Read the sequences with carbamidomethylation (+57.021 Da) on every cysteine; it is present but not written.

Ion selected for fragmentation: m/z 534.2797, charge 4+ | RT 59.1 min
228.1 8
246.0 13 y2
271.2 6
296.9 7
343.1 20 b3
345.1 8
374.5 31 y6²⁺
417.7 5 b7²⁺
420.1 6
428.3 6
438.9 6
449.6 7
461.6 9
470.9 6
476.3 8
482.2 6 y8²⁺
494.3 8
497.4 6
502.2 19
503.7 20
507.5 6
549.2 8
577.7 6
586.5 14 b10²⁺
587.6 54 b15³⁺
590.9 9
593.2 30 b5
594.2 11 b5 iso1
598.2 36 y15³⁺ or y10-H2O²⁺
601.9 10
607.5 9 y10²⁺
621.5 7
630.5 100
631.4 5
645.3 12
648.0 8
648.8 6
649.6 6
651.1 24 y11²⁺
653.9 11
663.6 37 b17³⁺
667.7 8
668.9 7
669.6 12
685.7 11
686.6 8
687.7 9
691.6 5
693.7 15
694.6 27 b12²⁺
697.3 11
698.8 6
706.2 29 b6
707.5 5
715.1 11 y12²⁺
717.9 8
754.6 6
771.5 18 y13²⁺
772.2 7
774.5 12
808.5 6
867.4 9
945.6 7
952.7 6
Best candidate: ARDLHIQSHISETRDEVK
Confidence: confident, 99%
Elemental formula: C89H148N30O31 | Calculated monoisotopic mass: 2133.0927 Da | Intensity explained: 44% | Cleavages seen: 10 of 17 | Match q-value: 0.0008 | Protein match: Guanine deaminase (GDA, A0AAA9S969) | Residues: 232-249 | Organism: Bos taurus

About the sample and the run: The sample derives from Bos taurus. Sample details: material: brain cortex; health: healthy; treatment: adult (7-12 years). Proteolysis: trypsin. Instrument and fragmentation method: LTQ Orbitrap, CID. Expect fragment mass errors of up to 0.5 m/z.